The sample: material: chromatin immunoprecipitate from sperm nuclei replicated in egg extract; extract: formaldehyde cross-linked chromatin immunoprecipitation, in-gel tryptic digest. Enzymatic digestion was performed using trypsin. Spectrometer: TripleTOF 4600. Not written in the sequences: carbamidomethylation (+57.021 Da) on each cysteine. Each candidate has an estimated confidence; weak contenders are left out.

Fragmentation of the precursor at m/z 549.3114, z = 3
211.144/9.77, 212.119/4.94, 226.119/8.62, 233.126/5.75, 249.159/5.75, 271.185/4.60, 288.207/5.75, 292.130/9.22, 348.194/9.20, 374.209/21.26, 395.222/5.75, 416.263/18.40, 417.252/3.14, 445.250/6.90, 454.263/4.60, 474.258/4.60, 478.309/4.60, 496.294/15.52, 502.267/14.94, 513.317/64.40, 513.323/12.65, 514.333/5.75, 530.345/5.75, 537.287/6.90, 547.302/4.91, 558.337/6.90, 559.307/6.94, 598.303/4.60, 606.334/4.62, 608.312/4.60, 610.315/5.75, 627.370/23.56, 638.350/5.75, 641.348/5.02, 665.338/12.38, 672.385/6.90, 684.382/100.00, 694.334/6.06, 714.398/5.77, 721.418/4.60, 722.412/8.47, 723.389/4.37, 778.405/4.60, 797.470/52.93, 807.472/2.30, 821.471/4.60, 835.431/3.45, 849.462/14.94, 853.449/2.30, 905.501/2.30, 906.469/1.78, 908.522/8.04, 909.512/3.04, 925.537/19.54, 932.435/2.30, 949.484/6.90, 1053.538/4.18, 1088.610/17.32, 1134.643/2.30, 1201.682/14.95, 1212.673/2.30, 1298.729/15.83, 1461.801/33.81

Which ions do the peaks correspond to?
  288.21 y2
  416.26 y3
  513.32 y4
  627.37 y5
  684.38 y6
  797.47 y7
  925.54 y8
  1088.61 y9
  1201.68 y10
  1298.73 y11
  1461.80 y12
  348.19 b3
  445.25 b4
  558.34 b5
  849.46 b7
  496.29 y4-NH3
  908.52 y8-NH3
  641.35 y11-NH3^2
  1212.67 b11-H2O
  417.25 a4
  211.14 PL internal
  226.12 PQ internal
  292.13 YQ internal
  374.21 IYP internal

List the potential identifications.
1. AIYPLYQLGNPQLR, probability 99%

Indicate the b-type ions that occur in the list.
b3, b4, b5 and b7.